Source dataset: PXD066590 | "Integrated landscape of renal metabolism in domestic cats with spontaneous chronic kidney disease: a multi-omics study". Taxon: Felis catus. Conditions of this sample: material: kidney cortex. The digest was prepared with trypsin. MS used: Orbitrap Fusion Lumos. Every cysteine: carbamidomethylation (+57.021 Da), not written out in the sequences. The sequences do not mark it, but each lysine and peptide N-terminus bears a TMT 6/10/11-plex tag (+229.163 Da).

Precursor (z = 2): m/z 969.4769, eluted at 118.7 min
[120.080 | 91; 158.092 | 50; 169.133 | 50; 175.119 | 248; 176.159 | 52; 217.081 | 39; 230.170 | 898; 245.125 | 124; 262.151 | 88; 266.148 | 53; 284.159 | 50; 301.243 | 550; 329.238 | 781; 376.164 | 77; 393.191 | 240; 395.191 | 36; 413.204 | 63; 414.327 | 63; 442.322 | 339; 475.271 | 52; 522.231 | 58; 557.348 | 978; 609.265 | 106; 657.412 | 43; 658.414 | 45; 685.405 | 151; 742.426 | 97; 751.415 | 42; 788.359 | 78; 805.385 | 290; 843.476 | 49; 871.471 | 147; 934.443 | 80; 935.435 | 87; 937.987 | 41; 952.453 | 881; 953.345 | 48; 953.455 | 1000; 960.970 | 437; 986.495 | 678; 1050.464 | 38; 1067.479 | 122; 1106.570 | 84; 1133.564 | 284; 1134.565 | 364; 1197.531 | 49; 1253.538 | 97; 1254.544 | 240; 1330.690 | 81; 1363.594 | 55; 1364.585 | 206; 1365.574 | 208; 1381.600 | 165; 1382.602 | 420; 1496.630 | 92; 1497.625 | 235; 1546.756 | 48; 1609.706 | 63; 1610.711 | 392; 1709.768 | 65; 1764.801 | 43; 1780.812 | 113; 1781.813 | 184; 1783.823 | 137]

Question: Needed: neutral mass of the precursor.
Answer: Using (m/z − 1.00728) × 2, the mass is 1936.939 Da.

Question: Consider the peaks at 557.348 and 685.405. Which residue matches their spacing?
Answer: Gap: 128.057 | Match: glutamine (Q) | Residue mass: 128.059

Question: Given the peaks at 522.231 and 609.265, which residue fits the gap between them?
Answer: Measured gap 87.034 versus residue mass 87.032: a match to serine (S).

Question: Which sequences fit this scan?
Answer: VLDQGEDFPVSEMSR 99%

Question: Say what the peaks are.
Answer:
| m/z | ion |
|---|---|
| 120.080 | imm F |
| 158.092 | y1-NH3+ |
| 175.119 | y1+ |
| 217.081 | int. SE |
| 230.170 | tag ion |
| 245.125 | y2-NH3+ |
| 262.151 | y2+ |
| 266.148 | int. PVS-H2O |
| 284.159 | int. PVS |
| 301.243 | a1+ |
| 329.238 | b1+ |
| 376.164 | y3-NH3+ |
| 393.191 | y3+ |
| 413.204 | int. PVSE |
| 414.327 | a2+ |
| 442.322 | b2+ |
| 522.231 | y4+ |
| 557.348 | b3+ |
| 609.265 | y5+ |
| 657.412 | a4+ |
| 685.405 | b4+ |
| 742.426 | b5+ |
| 788.359 | y7-NH3+ |
| 805.385 | y7+ |
| 843.476 | a6+ |
| 871.471 | b6+ |
| 934.443 | y8-H2O+ |
| 935.435 | y8-NH3+ |
| 952.453 | y8+ |
| 953.455 | y8+ isotope |
| 986.495 | b7+ |
| 1067.479 | y9+ |
| 1133.564 | b8+ |
| 1134.565 | b8+ isotope |
| 1253.538 | y11+ |
| 1363.594 | y12-H2O+ |
| 1364.585 | y12-NH3+ |
| 1381.600 | y12+ |
| 1496.630 | y13+ |
| 1609.706 | y14+ |

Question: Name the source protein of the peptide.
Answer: Endoplasmic reticulum resident protein 29 (ERP29, A0ABI8AEB0), residues 209 to 223.